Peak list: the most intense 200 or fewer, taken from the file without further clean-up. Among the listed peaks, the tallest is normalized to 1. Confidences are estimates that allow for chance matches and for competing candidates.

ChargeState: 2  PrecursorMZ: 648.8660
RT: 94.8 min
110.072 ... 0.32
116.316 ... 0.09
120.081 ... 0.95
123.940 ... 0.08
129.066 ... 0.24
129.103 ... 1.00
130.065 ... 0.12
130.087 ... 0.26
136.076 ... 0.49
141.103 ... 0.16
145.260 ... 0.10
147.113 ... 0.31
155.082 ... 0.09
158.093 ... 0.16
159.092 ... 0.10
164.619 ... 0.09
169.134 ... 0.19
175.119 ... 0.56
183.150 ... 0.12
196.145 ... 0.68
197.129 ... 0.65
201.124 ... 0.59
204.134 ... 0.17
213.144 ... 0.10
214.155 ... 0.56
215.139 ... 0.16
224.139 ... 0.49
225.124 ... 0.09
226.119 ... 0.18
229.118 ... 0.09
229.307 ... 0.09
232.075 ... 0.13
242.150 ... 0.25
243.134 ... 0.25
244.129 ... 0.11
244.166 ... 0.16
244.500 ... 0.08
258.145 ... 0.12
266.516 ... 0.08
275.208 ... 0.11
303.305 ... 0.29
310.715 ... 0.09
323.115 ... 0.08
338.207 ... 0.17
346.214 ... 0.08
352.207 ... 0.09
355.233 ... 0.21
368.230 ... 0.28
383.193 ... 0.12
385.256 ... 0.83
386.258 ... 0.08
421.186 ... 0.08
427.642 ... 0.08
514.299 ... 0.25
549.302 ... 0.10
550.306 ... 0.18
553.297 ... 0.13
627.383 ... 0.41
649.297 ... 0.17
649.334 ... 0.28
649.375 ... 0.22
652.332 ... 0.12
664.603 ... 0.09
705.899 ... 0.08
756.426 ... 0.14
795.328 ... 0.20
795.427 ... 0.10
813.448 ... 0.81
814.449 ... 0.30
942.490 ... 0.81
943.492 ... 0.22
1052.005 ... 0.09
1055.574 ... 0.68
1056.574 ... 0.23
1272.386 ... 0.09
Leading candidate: QLLEGELEPLR (confident)
Modifications: none
Error: +6.9 ppm
Intensity explained: 43%
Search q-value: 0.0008
Organism: Mus musculus
Precursor neutral mass: 1295.717 Da
Order not fixed by the main ion series: Q1-L2, P9-L10
Annotated peaks:
| m/z | ion |
|---|---|
| 175.119 | y1+ |
| 385.256 | y3+ |
| 514.299 | y4+ |
| 627.383 | y5+ |
| 756.426 | y6+ |
| 813.448 | y7+ |
| 942.490 | y8+ |
| 1055.574 | y9+ |
| 242.150 | b2+ |
| 355.233 | b3+ |
| 158.093 | y1-NH3+ |
| 368.230 | y3-NH3+ |
| 224.139 | b2-H2O+ |
| 225.124 | b2-NH3+ |
| 338.207 | b3-NH3+ |
| 652.332 | b6-H2O+ |
| 214.155 | a2+ |
| 215.139 | internal LE-CO |
| 243.134 | internal LE |
| 386.258 | y3+ iso1 |
| 814.449 | y7+ iso1 |
| 943.492 | y8+ iso1 |
| 1056.574 | y9+ iso1 |

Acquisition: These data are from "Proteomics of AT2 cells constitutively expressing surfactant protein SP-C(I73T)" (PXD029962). This one is from Mus musculus. Digestion was done with trypsin. Instrument used: Q Exactive HF. Fragmentation used: HCD.